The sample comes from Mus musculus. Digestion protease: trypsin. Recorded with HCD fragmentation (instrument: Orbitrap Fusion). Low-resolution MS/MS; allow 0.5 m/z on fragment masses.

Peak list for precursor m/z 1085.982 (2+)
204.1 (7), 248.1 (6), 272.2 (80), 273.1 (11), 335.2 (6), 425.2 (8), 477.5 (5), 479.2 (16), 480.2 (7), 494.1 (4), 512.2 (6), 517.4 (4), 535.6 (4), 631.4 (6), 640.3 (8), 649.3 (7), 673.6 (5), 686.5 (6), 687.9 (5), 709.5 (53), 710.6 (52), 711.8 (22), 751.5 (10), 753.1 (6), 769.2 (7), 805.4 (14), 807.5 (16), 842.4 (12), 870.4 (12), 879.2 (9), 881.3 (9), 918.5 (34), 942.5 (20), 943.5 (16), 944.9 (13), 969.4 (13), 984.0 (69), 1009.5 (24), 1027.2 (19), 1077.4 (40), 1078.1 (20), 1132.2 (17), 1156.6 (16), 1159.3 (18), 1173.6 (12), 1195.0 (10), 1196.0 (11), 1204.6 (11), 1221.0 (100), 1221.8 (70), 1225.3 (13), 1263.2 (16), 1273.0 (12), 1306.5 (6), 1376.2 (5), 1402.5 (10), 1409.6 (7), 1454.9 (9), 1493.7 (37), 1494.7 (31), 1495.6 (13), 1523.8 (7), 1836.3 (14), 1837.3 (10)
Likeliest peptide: VSTHSQEMDSGAEYGIGSSTK
Confidence: very strong, 99%
PTMs: none
Elemental formula: C88H139N25O37S
Calculated monoisotopic mass: 2169.9484 Da
Matched intensity: 19%
Backbone bonds with an ion: 12 of 20
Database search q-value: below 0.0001
Protein: Traf2 and NCK-interacting protein kinase (Tnik, P83510)
Organism: Mus musculus
Neutral mass: 2169.949 Da
Residues whose order the peaks leave open: V1-T3, M8-D9, A12-Y14, G15-I16, G17-S18, T20-K21
Fragment annotation:
y19-H2O 2+: 984.0
y18 2+: 942.5
b11: 1159.3
y12: 1156.6
y5: 479.2
y14: 1402.5
b4: 425.2
b6: 640.3
y7: 649.3
y5 isotope: 480.2
b7: 769.2
y3: 335.2
y2: 248.1
y7-H2O: 631.4
b5: 512.2
y11 2+: 535.6
b5-H2O: 494.1